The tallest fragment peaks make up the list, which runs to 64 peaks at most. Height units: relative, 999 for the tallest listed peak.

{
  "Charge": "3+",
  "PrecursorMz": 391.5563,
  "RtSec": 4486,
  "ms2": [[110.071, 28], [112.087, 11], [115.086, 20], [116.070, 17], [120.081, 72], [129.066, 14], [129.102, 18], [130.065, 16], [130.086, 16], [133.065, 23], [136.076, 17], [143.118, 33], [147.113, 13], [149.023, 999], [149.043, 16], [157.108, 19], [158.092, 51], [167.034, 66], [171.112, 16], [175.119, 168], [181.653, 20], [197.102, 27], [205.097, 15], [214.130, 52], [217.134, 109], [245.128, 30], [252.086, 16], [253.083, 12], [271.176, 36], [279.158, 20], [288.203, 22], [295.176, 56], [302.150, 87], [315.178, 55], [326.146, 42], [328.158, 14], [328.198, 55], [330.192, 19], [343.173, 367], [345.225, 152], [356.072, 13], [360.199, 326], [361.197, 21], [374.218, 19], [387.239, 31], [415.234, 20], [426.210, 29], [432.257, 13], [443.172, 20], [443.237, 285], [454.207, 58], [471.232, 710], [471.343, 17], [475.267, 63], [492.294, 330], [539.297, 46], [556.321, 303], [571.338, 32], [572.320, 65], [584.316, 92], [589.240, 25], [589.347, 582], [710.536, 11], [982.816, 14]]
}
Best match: RGEQLPFGLR
Chance of being right: 0.99
Mods: none | Formula: C52H85N17O14 | Calculated monoisotopic mass: 1171.6462 Da | Error: +0.7 ppm | Intensity explained: 67% | Protein: Mycolipanoate synthase (msl3, A0A089QRB9) | Organism: Mycobacterium tuberculosis | Precursor neutral mass: 1171.647 Da
Ions assigned: [(112.087, "R-NH3 immonium"), (120.081, "F immonium"), (143.118, "internal GL-CO"), (157.108, "y1-H2O+"), (158.092, "y1-NH3+"), (171.112, "internal GL"), (175.119, "y1+"), (197.102, "b2-NH3+"), (205.097, "internal FG"), (214.130, "b2+"), (217.134, "internal PF-CO"), (245.128, "internal PF"), (271.176, "y2-NH3+"), (288.203, "y2+"), (295.176, "y5++"), (302.150, "internal PFG"), (315.178, "a3+"), (326.146, "b3-NH3+"), (328.198, "y3-NH3+"), (343.173, "b3+"), (345.225, "y3+"), (415.234, "internal LPFG"), (443.237, "b8++"), (454.207, "b4-NH3+"), (471.232, "b4+"), (475.267, "y4-NH3+"), (492.294, "y4+"), (556.321, "a5+"), (572.320, "y5-NH3+"), (584.316, "b5+"), (589.347, "y5+")]

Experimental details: Origin (species): Mycobacterium tuberculosis H37Rv. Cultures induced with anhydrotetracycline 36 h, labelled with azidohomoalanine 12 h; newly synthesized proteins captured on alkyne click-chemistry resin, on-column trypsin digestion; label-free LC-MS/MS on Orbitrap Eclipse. Proteolysis: trypsin. Source instrument: Orbitrap Eclipse.